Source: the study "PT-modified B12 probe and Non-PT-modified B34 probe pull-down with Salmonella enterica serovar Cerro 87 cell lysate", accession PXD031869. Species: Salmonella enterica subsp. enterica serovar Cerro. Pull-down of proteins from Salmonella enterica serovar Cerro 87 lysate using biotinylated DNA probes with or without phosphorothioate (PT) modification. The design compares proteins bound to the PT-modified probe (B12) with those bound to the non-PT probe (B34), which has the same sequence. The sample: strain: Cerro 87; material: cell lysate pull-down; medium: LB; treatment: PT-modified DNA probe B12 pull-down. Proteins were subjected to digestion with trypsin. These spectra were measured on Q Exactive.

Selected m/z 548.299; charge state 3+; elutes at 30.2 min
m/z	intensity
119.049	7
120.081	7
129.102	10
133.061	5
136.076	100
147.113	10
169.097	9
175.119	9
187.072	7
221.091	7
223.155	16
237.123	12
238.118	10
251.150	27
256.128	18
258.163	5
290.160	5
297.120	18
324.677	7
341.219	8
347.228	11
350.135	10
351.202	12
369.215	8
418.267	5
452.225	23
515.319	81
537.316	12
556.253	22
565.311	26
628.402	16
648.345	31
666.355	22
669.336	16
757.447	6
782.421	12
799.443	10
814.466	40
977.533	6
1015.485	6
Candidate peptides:
1. HLSGGLTYGEIPASIK (99%)
Monoisotopic mass: 1641.8726 Da; Bond coverage: 11 of 15; Precursor neutral mass: 1641.875 Da; Residues the ladder does not order: H1-L2, S3-G5, S14-I15
Fragment matches:
129.102 y1-H2O
136.076 immonium Y
147.113 y1
169.097 internal PA
187.072 internal GE
221.091 internal YG
223.155 a2
238.118 internal PAS-H2O
251.150 b2
256.128 internal PAS
258.163 y5 2+
324.677 b7-H2O 2+
347.228 y3
350.135 internal YGE
369.215 internal IPAS
418.267 y4
452.225 b5
515.319 y5
537.316 a6
565.311 b6
628.402 y6
648.345 b7-H2O
666.355 b7
757.447 y7
814.466 y8
977.533 y9
1015.485 b10